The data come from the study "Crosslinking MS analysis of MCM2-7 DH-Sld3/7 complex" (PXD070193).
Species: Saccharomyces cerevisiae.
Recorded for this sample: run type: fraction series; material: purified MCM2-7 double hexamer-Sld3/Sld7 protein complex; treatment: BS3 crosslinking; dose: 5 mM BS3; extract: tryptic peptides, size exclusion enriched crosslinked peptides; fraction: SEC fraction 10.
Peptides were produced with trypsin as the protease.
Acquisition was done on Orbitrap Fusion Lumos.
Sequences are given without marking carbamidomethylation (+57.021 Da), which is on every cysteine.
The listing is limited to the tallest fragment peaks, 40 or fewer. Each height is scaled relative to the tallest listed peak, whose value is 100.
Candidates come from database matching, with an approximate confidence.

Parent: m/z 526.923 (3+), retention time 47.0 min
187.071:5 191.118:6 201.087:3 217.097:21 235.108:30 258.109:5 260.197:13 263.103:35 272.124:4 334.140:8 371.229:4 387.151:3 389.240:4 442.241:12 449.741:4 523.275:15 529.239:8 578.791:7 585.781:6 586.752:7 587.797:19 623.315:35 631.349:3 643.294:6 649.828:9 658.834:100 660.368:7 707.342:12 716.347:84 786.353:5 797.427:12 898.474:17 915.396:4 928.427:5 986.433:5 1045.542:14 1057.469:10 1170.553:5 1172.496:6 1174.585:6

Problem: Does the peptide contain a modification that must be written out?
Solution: Modifications to report: none.

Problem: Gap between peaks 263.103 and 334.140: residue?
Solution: Delta = 71.037; match: alanine (A) (residue mass 71.037).

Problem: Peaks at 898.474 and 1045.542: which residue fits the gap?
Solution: The residue matching the gap of 147.068 is phenylalanine (F), residue mass 147.068.

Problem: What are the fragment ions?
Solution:
260.197  y2 +LK
389.240  y3 +E
660.368  y5 +RD
797.427  y6 +H
898.474  y7 +T
449.741  y7(2+)
1045.542  y8 +F
523.275  y8(2+)
1174.585  y9 +E
587.797  y9(2+)
623.315  y10(2+) +A
658.834  y11(2+) +A
716.347  y12(2+) +D
263.103  b2 +FD
334.140  b3 +A
371.229  y3-H2O
578.791  y9-H2O(2+)
649.828  y11-H2O(2+)
707.342  y12-H2O(2+)
235.108  a2
187.071  DA internal
201.087  AE internal
258.109  DAA internal
272.124  AAE internal
387.151  DAAE internal

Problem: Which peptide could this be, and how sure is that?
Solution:
  FDAAEFTHRDELK, probability 99%

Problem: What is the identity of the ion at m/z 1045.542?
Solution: That's y8 at m/z 1045.542, in other words the last 8 residues (FTHRDELK), charge 1+.

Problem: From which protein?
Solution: Mitochondrial morphogenesis protein SLD7 (SLD7, Q08457), residues 216 to 228.